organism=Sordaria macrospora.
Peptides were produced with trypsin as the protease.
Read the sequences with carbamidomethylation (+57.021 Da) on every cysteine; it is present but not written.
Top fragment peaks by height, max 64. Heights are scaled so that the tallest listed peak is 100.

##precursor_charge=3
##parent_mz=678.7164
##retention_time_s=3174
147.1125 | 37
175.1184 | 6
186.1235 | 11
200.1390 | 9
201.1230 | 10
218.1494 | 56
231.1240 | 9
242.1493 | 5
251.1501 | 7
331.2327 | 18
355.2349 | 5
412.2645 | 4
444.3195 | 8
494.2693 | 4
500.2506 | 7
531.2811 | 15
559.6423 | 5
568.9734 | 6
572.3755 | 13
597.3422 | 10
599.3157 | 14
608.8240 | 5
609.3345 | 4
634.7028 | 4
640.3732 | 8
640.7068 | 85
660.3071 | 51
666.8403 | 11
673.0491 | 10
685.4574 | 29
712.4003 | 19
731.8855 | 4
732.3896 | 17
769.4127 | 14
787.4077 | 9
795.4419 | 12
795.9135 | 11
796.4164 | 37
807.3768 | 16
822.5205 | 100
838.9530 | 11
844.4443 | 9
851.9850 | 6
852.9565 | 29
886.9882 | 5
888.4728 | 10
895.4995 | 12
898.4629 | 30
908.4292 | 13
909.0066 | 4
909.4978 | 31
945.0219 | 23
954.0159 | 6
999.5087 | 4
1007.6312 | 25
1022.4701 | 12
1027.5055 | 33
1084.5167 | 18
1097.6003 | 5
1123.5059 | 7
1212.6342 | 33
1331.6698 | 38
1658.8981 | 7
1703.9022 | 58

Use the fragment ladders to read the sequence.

With a charge of 3+, the precursor at m/z 678.7164 amounts to 2033.127 Da as a neutral molecule.

With water plus a proton (19.018) as the starting point, the y ladder from the C-terminus reads:
y1 147.1125: +128.0947 = K
y2 218.1494: +71.0369 = A
y3 331.2327: +113.0833 = L/I
y4 444.3195: +113.0868 = L/I
y5 572.3755: +128.0560 = Q
y6 685.4574: +113.0819 = L/I
y7 822.5205: +137.0631 = H
y9 1007.6312: +185.1107 = possibly G + K (order not shown)
From the final y ion to the whole peptide (MH+): 1026.50 = a stretch of undetermined residues

Series: b; read from: N-terminus; start: a proton (1.007):
b? 500.2506: +499.2433 = a stretch of undetermined residues
b? 599.3157: +99.0651 = V
b? 712.4003: +113.0846 = L/I
b? 769.4127: +57.0124 = G
b? 898.4629: +129.0502 = E
b? 1027.5055: +129.0426 = E
b? 1084.5167: +57.0112 = G
b? 1703.9022: +619.3855 = a stretch of undetermined residues
Interval from the last b ion to the full peptide (MH+ less H2O): 312.22 = a gap consistent with R + R

From b 1084.5167, y 822.5205 and the neutral mass: 128.10 = K

So far the sequence reads [499.2433 Da]VLGEEGKHLQLLAK, with masses in place of the unread parts. Read L as L or I.

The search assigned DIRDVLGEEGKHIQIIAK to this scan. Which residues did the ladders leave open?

DIRD accounts for the 499.2433 gap (calc. 499.239).
Whole peptide: calculated 2033.127 Da, measured 2033.127.

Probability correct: 99%
Peaks accounted for: y7 at 822.5205, b15 at 1703.9022, y2 at 218.1494, b12-H2O at 1331.6698, y1 at 147.1125, b11 at 1212.6342, b9 at 1027.5055, b8 at 898.4629, y6 at 685.4574, y9 at 1007.6312, b6 at 712.4003, y3 at 331.2327, b10 at 1084.5167, b7 at 769.4127, b5 at 599.3157, y5 at 572.3755, int(GK) at 186.1235, b14^2 at 795.9135, b12-NH3^2 at 666.8403, precursor-NH3^3 at 673.0491, a2 at 201.1230, b14-NH3^2 at 787.4077, y2-H2O at 200.1390, y4 at 444.3195, y17^3 at 640.3732, b4 at 500.2506, int(HI) at 251.1501, int(IQ) at 242.1493, int(IQI) at 355.2349, b13^2 at 731.8855, a9 at 999.5087, b16^2 at 909.0066
Probable co-eluting peptide: FSTNTFPSWDR [z=2] - y1 at 175.1184, y5 at 660.3071, y6 at 807.3768, y7 at 908.4292, y8 at 1022.4701